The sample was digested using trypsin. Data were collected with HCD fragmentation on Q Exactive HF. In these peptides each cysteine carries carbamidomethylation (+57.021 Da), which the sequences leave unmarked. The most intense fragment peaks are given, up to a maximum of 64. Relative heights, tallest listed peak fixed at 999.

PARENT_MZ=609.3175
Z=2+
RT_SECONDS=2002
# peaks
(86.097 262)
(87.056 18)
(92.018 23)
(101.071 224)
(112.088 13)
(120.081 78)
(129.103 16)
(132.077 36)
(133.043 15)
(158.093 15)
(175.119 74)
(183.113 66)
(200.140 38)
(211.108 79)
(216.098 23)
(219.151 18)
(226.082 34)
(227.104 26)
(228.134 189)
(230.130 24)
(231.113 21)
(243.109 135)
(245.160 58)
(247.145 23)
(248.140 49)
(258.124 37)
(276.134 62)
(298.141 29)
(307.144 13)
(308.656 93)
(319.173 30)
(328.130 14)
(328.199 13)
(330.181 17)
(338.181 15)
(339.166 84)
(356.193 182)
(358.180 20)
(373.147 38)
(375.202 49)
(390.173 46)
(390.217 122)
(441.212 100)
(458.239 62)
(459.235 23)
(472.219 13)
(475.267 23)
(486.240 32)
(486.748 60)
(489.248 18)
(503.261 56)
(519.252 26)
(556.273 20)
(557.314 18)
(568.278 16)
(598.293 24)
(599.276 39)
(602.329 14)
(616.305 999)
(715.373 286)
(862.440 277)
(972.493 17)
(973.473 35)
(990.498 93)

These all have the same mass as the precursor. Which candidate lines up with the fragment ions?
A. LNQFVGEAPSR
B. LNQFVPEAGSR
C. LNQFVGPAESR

Chosen: B (LNQFVPEAGSR). The counts of b and y ions that match are 10 for A, 12 for B and 10 for C.

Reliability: secure, 99%
Assigned peaks: 86.097 imm(L/I), 87.056 imm(N), 101.071 imm(Q), 112.088 imm(R-NH3), 120.081 imm(F), 158.093 y1-NH3+, 175.119 y1+, 200.140 a2+, 211.108 b2-NH3+, 216.098 internal AGS, 219.151 internal FV-CO, 227.104 internal PE, 228.134 b2+, 243.109 internal NQ, 247.145 internal FV, 248.140 internal QF-CO, 276.134 internal QF, 298.141 internal PEA, 308.656 y6++, 319.173 y3+, 328.199 a3+, 338.181 b3-H2O+, 339.166 b3-NH3+, 356.193 b3+, 375.202 internal QFV, 475.267 a4+, 486.240 b4-NH3+, 486.748 y9-H2O++, 489.248 internal NQFV, 503.261 b4+, 519.252 y5+, 598.293 y6-H2O+, 599.276 y6-NH3+, 602.329 b5+, 616.305 y6+, 715.373 y7+, 862.440 y8+, 972.493 y9-H2O+, 973.473 y9-NH3+, 990.498 y9+